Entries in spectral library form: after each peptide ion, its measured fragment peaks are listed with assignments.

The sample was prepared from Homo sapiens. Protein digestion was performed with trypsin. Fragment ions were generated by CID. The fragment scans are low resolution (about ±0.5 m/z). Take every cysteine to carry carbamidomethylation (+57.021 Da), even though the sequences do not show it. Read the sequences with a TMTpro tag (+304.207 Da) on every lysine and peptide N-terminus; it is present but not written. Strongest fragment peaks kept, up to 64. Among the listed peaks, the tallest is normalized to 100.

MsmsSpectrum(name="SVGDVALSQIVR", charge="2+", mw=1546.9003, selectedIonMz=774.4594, mz=[381.8, 392.4, 417.4, 451.4, 463.4, 474.1, 491.4, 548.4, 602.5, 637.9, 662.7, 663.5, 714.7, 715.6, 716.7, 720.3, 731.5, 738.1, 741.7, 742.5, 747.5, 748.6, 752.9, 753.8, 756.7, 759.4, 762.7, 763.7, 765.6, 766.5, 786.6, 800.7, 805.9, 815.3, 828.9, 833.6, 842.7, 882.3, 885.8, 886.7, 946.7, 979.9, 982.6, 1000.8, 1029.7, 1030.4, 1033.9, 1057.8, 1058.7, 1156.9, 1161.9, 1243.9, 1274.9, 1315.9, 1319.0, 1374.1, 1387.1, 1388.1, 1389.1, 1390.0, 1391.1, 1392.2, 1393.1, 1394.2], rel_int=[10, 23, 8, 12, 7, 7, 16, 9, 13, 10, 7, 100, 6, 9, 7, 9, 10, 8, 9, 8, 10, 12, 25, 12, 13, 25, 15, 14, 33, 8, 17, 8, 13, 10, 10, 31, 7, 7, 100, 10, 22, 7, 11, 12, 9, 8, 9, 39, 7, 32, 8, 16, 10, 7, 11, 18, 46, 67, 25, 22, 41, 44, 57, 42], ann=["", "b1", "", "", "a2", "", "b2", "b3", "y5", "", "", "b4", "", "y6", "", "", "", "", "", "", "", "", "", "", "", "", "b5", "", "parent-H2O(2+)", "", "y7", "", "", "", "", "b6", "", "", "y8", "y8+i", "b7", "", "y9-H2O", "y9", "", "", "b8", "y10", "y10+i", "y11", "b9", "", "b10", "", "", "b11", "", "", "", "", "", "", "", ""])
ID confidence: 99%

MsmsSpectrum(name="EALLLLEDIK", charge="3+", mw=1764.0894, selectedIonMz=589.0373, mz=[282.8, 356.2, 358.2, 366.4, 388.4, 395.6, 405.0, 422.9, 433.5, 450.5, 451.4, 452.4, 461.4, 471.3, 479.5, 518.1, 544.0, 545.0, 546.8, 563.6, 564.6, 565.8, 567.2, 571.2, 577.3, 601.5, 618.5, 644.0, 657.4, 658.2, 659.1, 661.4, 679.6, 680.5, 731.7, 732.6, 753.4, 790.7, 808.7, 843.9, 844.7, 845.7, 892.9, 895.5, 957.8, 1201.9], rel_int=[1, 1, 8, 2, 2, 1, 3, 19, 2, 6, 93, 7, 4, 4, 54, 1, 40, 2, 1, 2, 15, 2, 1, 1, 3, 31, 3, 8, 7, 100, 2, 3, 15, 2, 11, 1, 1, 2, 5, 2, 16, 2, 2, 16, 3, 9], ann=["", "", "", "b4(2+)", "", "", "y4(2+)", "b5(2+)", "", "", "y1", "", "y5(2+)", "", "b6(2+)", "", "b7(2+)", "", "", "", "y2", "y2+i", "", "", "", "b8(2+)", "b3", "", "", "b9(2+)", "", "", "y3", "y3+i", "b4", "b4+i", "", "y4-H2O", "y4", "", "b5", "b5+i", "", "", "b6", "b8"])
ID confidence: 99%